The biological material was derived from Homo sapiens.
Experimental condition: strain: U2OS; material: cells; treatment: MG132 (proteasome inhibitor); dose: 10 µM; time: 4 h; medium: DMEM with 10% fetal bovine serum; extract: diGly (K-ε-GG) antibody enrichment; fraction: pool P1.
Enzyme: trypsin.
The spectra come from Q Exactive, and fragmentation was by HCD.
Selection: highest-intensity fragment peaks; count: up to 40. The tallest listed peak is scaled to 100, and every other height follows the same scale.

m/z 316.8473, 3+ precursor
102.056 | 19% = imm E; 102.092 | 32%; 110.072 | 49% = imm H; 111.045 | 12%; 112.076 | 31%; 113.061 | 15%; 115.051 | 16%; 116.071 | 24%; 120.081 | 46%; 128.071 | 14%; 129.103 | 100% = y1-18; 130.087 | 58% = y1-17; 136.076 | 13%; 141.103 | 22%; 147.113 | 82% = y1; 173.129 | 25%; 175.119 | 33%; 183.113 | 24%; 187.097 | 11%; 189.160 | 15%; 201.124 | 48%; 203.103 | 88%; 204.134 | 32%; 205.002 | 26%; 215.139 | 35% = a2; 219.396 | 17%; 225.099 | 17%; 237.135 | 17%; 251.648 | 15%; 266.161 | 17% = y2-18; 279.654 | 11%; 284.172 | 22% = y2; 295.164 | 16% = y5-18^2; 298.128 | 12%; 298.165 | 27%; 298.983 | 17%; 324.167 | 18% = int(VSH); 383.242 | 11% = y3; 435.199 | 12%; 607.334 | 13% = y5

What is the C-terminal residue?
Lysine [K].

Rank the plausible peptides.
LEVSHVHK
Assignment confidence: very high

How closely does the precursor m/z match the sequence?
The calculated m/z equals 316.8469; accordingly, the error equals +1.3 ppm.

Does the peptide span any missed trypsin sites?
None.

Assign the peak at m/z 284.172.
That peak, m/z 284.172, is y2: the last 2 residues (HK), charge 1+.